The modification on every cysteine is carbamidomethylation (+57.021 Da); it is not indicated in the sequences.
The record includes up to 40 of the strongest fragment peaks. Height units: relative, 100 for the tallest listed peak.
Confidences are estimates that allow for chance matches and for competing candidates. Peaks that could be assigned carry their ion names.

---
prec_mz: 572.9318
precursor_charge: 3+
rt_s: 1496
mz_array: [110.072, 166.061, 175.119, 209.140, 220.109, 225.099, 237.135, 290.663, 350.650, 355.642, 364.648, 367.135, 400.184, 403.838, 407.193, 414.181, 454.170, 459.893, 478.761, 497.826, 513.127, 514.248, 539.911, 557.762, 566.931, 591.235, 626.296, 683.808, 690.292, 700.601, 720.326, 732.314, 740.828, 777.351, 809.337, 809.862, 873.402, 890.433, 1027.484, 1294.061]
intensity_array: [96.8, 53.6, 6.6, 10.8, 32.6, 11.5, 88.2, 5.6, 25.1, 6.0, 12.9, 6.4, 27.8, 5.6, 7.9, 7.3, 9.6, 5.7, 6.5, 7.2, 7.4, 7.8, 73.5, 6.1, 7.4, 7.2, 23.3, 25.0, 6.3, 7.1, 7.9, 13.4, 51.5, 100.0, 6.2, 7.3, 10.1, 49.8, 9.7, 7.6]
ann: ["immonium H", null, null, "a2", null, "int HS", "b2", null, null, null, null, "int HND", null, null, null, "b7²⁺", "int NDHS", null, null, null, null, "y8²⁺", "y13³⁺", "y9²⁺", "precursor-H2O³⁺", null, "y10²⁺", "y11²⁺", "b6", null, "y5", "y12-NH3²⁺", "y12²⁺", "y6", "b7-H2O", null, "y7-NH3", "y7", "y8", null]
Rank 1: VHNDHSHLGCCRPK
ID confidence: near certain, 99%
Molecular formula: C69H109N27O21S2; Bond coverage: 9 of 13; Protein: Spermatogenesis-associated protein 6 (SPATA6, Q9NWH7); Residues whose order the peaks leave open: C10-K14

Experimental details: The sample was sourced from Homo sapiens. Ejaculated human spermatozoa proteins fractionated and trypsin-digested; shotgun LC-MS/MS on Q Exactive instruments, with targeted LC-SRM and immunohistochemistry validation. Sample details: material: ejaculated spermatozoa. Protease: trypsin. Peptide fragmentation: HCD.